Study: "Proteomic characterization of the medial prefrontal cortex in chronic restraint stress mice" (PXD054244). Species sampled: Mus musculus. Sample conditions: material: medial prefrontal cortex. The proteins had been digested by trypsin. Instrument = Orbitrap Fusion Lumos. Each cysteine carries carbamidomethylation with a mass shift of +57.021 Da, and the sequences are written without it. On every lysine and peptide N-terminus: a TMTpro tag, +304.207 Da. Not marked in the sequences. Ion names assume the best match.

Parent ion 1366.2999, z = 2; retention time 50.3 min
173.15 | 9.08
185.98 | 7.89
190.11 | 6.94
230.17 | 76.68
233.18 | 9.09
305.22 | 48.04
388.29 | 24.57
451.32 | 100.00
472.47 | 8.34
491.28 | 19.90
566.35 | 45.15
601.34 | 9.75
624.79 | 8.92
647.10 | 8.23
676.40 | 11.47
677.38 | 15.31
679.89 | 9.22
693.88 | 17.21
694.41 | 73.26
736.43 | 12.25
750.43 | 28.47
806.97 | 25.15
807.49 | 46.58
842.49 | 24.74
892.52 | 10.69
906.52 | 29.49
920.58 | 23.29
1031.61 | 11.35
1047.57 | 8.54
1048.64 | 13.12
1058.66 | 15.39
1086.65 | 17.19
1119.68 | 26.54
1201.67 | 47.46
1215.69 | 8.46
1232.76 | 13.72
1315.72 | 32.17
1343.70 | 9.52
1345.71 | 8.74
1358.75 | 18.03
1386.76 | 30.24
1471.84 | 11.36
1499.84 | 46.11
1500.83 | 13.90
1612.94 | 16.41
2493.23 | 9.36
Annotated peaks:
whole tag: 305.22
y1: 451.32
b2: 491.28
y2: 566.35
y3-H2O: 676.40
y3-NH3: 677.38
y3: 694.41
b8++: 750.43
b9++: 806.97
y4: 807.49
b10++: 842.49
b11++: 906.52
y5: 920.58
y6-NH3: 1031.61
y6: 1048.64
a4: 1058.66
b4: 1086.65
y7: 1119.68
b5: 1201.67
y8: 1232.76
b6: 1315.72
b7: 1386.76
a8: 1471.84
b8: 1499.84
b9: 1612.94
Putative peptide: GEYKDNALLAQLIQDK
Chance of being right: 0.99
Mods: only the fixed ones | Calculated monoisotopic mass: 2730.5738 Da | Precursor error: +4.2 ppm | Cleavages seen: 13 of 15 | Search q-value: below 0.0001 | Protein's organism: Mus musculus